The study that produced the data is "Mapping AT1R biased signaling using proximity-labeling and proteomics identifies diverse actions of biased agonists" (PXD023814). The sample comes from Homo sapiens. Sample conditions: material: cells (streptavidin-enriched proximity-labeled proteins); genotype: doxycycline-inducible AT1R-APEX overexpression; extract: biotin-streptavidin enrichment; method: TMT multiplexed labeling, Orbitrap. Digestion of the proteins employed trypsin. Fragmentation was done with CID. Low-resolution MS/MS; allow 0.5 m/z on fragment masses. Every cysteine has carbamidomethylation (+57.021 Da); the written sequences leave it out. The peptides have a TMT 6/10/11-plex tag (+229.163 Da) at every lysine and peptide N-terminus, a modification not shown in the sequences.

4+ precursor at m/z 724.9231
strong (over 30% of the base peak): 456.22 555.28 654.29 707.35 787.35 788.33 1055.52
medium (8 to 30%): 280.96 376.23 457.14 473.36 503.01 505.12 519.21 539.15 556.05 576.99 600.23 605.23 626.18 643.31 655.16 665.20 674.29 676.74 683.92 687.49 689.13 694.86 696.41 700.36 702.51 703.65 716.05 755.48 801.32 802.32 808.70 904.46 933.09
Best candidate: IIFALPGNPVSAVVTCNLFVVPALR (probable, 90%)
Calculated mass: 2895.6611 Da; Precursor error: +0.7 ppm; Share of listed intensity explained: 41%; Bond coverage: 6 of 24; From protein: Gephyrin (GPHN, Q9NQX3); Residues: 620-644; Species: Homo sapiens; Stretches of unproven order: I1-A4, P6-V13, V14-L18, V21-R25
Peaks accounted for: y4 or b2 at 456.22 | y5 at 555.28 | y6 at 654.29 | b4 at 674.29 | y12 2+ at 694.86 | b12-H2O 2+ at 696.41 | b5 at 787.35 | b5 M+1 at 788.33 | y7 at 801.32 | y7 M+1 at 802.32 | b8 or y20 2+ at 1055.52